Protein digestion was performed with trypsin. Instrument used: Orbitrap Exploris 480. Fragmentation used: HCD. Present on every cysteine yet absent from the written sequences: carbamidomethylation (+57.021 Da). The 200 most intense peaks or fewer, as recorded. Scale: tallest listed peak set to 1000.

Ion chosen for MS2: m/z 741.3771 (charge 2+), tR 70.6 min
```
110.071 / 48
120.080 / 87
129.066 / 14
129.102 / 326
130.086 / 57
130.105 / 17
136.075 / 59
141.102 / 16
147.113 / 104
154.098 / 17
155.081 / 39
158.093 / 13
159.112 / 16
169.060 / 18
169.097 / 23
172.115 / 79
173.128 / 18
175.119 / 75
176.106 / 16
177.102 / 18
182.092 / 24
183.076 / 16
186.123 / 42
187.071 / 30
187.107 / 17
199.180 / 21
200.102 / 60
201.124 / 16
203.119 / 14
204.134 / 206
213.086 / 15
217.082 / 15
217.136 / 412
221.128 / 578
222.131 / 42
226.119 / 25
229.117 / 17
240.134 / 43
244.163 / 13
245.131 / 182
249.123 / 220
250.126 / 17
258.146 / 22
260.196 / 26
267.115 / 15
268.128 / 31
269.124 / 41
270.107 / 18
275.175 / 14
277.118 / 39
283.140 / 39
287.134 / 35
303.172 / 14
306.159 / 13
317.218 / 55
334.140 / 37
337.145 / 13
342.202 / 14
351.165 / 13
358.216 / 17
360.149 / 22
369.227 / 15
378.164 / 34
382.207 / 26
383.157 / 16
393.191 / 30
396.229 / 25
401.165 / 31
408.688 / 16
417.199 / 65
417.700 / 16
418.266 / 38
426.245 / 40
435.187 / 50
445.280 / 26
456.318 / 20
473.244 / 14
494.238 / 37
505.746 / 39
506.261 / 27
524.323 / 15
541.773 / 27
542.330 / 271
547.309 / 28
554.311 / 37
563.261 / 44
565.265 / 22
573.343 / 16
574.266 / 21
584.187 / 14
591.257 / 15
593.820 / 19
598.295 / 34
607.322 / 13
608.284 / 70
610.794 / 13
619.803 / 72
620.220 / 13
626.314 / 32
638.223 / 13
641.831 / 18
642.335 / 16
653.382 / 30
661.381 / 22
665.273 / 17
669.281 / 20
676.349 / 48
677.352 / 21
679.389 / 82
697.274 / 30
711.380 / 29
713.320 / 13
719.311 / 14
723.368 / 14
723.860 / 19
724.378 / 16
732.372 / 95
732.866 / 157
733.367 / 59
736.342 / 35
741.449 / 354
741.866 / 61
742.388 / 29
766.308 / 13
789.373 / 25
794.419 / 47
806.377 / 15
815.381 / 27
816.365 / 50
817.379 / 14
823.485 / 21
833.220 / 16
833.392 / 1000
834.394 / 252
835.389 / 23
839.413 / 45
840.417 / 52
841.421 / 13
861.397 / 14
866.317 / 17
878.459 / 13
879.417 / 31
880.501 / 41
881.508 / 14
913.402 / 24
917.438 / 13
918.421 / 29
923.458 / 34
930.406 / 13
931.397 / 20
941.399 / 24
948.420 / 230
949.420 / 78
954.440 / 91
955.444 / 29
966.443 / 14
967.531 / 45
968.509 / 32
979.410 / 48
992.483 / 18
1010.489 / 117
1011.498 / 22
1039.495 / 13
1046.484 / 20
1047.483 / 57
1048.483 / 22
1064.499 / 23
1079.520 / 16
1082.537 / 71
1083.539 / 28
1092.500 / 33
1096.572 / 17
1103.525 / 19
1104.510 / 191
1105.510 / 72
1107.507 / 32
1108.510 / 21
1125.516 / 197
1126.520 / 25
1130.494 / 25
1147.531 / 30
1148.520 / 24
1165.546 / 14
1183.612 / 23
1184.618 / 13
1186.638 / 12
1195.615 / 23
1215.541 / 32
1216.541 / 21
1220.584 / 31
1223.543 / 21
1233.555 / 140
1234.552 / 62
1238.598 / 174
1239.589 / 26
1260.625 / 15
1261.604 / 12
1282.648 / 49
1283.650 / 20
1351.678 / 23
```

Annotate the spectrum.
* 147.113 = y1 +K
* 204.134 = y2 +G
* 317.218 = y3 +I
* 418.266 = y4 +T
* 547.309 = y5 +E
* 676.349 = y6 +E
* 839.413 = y7 +Y
* 954.440 = y8 +D
* 1082.537 = y9 +K
* 541.773 = y9^2
* 1195.615 = y10 +L
* 1282.648 = y11 +S
* 641.831 = y11^2
* 200.102 = b2 +QA
* 287.134 = b3 +S
* 129.102 = y1-H2O
* 130.086 = y1-NH3
* 186.123 = y2-H2O
* 187.107 = y2-NH3
* 182.092 = b2-H2O
* 183.076 = b2-NH3
* 269.124 = b3-H2O
* 270.107 = b3-NH3
* 382.207 = b4-H2O
* 626.314 = b6-NH3
* 789.373 = b7-NH3
* 917.438 = b8-H2O
* 918.421 = b8-NH3
* 1046.484 = b9-H2O
* 1147.531 = b10-H2O
* 574.266 = b10-H2O^2
* 1261.604 = b11-NH3
* 732.372 = precursor-H2O^2
* 732.866 = precursor-NH3^2
* 136.075 = imm(Y)
* 130.105 = y1-H2O iso1
* 642.335 = y11^2 iso1
* 677.352 = y6 iso1
* 733.367 = precursor-NH3^2 iso1
* 955.444 = y8 iso1
* 1083.539 = y9 iso1
* 1283.650 = y11 iso1

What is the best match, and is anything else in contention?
{"QASLKDYEETIGK": "99%"}
Likely co-fragmented peptide: TFEGVDPQNTSMR, charge 2, m/z 741.33; its peaks: y1 175.119, b2 249.123, y2 306.159, b3 378.164, y3 393.191, b4 435.187, y4 494.238, y5 608.284, y6 736.342, y7 833.392, y8 948.420, y9 1047.483, y10 1104.510, y11 1233.555